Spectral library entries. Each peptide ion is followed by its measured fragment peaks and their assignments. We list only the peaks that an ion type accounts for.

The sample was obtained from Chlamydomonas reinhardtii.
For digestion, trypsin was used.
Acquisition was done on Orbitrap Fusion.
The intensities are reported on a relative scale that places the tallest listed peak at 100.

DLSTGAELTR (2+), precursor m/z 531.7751
86.097  18 [imm. L/I]
102.055  1 [imm. E]
159.077  1 [int(TG)]
161.092  2 [int(ST-CO)]
171.076  2 [int(ST-H2O)]
175.118  7 [y1]
189.087  2 [int(ST)]
201.123  100 [a2]
229.118  26 [b2]
259.140  2 [y2-NH3]
276.166  3 [y2]
298.138  5 [b3-H2O]
316.150  3 [b3]
389.251  9 [y3]
408.712  6 [y8-H2O++]
518.292  10 [y4]
589.333  10 [y5]
646.351  42 [y6]
729.388  1 [y7-H2O]
747.398  28 [y7]
834.430  52 [y8]
Confidence: confident, 99%

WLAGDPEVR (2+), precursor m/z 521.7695
159.092  23 [imm. W]
272.175  64 [a2]
274.188  13 [y2]
300.170  17 [b2]
500.283  74 [y4]
672.331  18 [y6]
743.368  100 [y7]
856.450  21 [y8]
Confidence: confident, 99%

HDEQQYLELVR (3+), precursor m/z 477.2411
110.071  15 [imm. H]
136.076  100 [imm. Y]
175.119  38 [y1]
215.139  15 [int(LE-CO)]
243.133  18 [int(LE)]
253.093  36 [b2]
364.125  24 [b3-H2O]
387.271  63 [y3]
498.302  14 [y4-H2O]
510.192  15 [b4]
516.313  97 [y4]
629.398  86 [y5]
638.252  79 [b5]
792.460  43 [y6]
801.315  31 [b6]
Confidence: confident, 99%

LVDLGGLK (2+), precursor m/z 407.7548
129.102  15 [y1-H2O]
130.086  8 [y1-NH3]
147.113  13 [y1]
185.165  94 [a2]
201.123  11 [int(DL-CO)]
213.159  11 [b2]
228.134  8 [int(LGG)]
229.118  8 [int(DL)]
260.197  10 [y2]
317.219  7 [y3]
343.161  31 [int(DLGG)]
374.239  16 [y4]
487.323  22 [y5]
555.312  8 [b6]
602.351  100 [y6]
701.419  41 [y7]
Confidence: confident, 99%

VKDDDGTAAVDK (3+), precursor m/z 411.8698
129.102  83 [y1-H2O]
130.086  23 [y1-NH3]
147.113  55 [y1]
244.129  18 [y2-H2O]
252.144  23 [y5++]
262.140  100 [y2]
361.208  42 [y3]
432.245  75 [y4]
458.223  15 [b4]
503.282  46 [y5]
Confidence: confident, 99%

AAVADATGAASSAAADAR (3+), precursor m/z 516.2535
115.087  11 [a2]
143.081  25 [b2]
159.077  19 [int(TG)]
175.119  14 [y1]
242.150  38 [b3]
246.156  97 [y2]
313.187  16 [b4]
329.146  10 [int(AAAD)]
361.183  13 [y3]
432.220  59 [y4]
503.257  100 [y5]
574.295  64 [y6]
643.322  11 [y7-H2O]
657.321  21 [b8]
661.327  63 [y7]
728.358  29 [b9]
748.359  54 [y8]
799.396  12 [b10]
819.400  13 [y9]
947.456  16 [y11]
1102.508  12 [y13-NH3]
Confidence: confident, 99%